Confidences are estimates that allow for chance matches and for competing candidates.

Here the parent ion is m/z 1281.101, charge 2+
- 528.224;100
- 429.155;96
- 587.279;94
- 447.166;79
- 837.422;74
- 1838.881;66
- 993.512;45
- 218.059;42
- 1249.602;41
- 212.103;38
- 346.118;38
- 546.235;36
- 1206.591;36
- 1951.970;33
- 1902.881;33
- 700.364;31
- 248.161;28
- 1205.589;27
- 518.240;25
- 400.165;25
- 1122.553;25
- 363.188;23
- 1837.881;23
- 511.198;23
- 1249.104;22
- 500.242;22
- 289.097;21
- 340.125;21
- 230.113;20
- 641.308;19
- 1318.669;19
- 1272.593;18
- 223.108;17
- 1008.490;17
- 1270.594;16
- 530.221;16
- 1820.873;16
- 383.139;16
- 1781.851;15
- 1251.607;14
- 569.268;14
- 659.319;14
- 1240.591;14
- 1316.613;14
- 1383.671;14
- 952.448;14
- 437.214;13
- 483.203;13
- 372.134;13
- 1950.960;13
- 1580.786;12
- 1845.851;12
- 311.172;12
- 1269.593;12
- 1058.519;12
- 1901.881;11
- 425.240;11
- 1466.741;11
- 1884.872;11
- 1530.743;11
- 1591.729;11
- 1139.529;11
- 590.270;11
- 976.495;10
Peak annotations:
212.103: internal-QT-H2O
218.059: b2
230.113: internal-QT
248.161: y2
289.097: internal-C[Carbamidomethyl]Q
340.125: internal-SHD
346.118: b3
363.188: y3
429.155: b4-H2O
447.166: b4
500.242: y4
518.240: a5
528.224: b5-H2O
546.235: b5
569.268: y5-H2O
587.279: y5
641.308: b6-H2O
659.319: b6
700.364: y6
837.422: y7
976.495: y9-NH3
993.512: y9
1122.553: y10
1205.589: y11-CH4SO
1206.591: y11-CH4SO isotope
1269.593: y11
1270.594: y11 isotope
1318.669: y12-CH4SO
1781.851: y16-CH4SO
1845.851: y16
1884.872: y17-H2O
1902.881: y17
Best candidate: GC[Carbamidomethyl]QTVIGSDNFLM[Oxidation]EGVHISHDTK
Certainty: 0.70
Runners-up: GC[Carbamidomethyl]QTVIGSNNFLM[Oxidation]EGVHISHDTK as its M+1 isotope (0.20)
Observed mass: 2560.187 Da

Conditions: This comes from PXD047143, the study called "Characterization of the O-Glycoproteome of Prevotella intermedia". The biological material was derived from Prevotella intermedia ATCC 25611 = DSM 20706. Recorded for this sample: strain: ATCC 25611. Digested with trypsin. Spectra were acquired on Orbitrap Fusion Lumos.